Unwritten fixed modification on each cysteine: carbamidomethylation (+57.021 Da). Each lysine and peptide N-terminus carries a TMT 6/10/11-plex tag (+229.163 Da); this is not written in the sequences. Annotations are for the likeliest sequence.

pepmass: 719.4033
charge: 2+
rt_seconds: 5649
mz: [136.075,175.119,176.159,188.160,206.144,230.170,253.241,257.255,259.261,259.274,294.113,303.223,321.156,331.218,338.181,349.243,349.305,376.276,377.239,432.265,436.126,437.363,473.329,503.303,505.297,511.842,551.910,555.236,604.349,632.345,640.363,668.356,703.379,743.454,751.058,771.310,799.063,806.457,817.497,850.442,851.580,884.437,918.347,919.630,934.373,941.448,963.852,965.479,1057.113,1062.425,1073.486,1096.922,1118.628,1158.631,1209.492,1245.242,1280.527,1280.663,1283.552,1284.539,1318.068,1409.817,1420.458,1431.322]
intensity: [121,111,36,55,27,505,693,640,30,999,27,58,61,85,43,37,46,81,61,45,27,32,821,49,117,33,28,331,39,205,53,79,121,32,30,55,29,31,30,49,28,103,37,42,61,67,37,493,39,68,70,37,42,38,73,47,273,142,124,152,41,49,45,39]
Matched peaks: 376.276 y(1); 473.329 y(2); 806.457 y(5); 331.218 b(1); 432.265 b(2); 503.303 b(3); 632.345 b(4); 703.379 b(5); 965.479 b(7); 303.223 a(1); 604.349 a(4); 230.170 whole tag
First choice: TTAEAFDPK 99%
Mods: only the fixed ones
Calculated mass: 1436.7917 Da
Bonds covered: 7 of 8
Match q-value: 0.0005
Neutral mass: 1436.792 Da

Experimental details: Taxonomy: Mytilus galloprovincialis. The sample: run type: fraction series; material: gills; mixed conditions: control, solvent control (acetone) and TDCPP 10 µg/L at 7 and 28 days; extract: high pH reversed-phase peptide fraction; fraction: fraction 3. The protease here was trypsin. These spectra were measured on LTQ Orbitrap Elite.